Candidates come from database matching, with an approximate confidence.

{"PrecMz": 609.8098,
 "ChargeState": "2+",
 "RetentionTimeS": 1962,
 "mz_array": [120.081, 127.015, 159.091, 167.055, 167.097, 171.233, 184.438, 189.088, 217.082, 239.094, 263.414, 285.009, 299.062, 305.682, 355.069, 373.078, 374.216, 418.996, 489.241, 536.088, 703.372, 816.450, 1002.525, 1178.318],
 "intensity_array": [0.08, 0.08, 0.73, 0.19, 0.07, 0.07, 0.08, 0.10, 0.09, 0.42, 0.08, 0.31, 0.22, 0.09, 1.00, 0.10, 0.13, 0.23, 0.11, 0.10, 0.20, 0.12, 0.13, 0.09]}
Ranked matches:
1) SEWLTIDQAR (0.99)
Chemical formula: C53H83N15O18; Error: +0.8 ppm; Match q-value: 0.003; Precursor neutral mass: 1217.605 Da; Order not fixed by the main ion series: S1-E2, T5-I6, Q8-R10
Annotation: W immonium 159.091, a2 189.088, b2 217.082, y3 374.216, y4 489.241, y6 703.372, y7 816.450, y8 1002.525

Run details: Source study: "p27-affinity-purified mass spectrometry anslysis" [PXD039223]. Sample conditions: organism: Homo sapiens; strain: HEK293T; material: cells; genotype: overexpression of Flag-tagged p27 (CDKN1B); treatment: IgG control immunoprecipitation; extract: immunoprecipitate. The proteins had been digested by trypsin. Spectra were acquired by HCD fragmentation; the instrument was Q Exactive HF.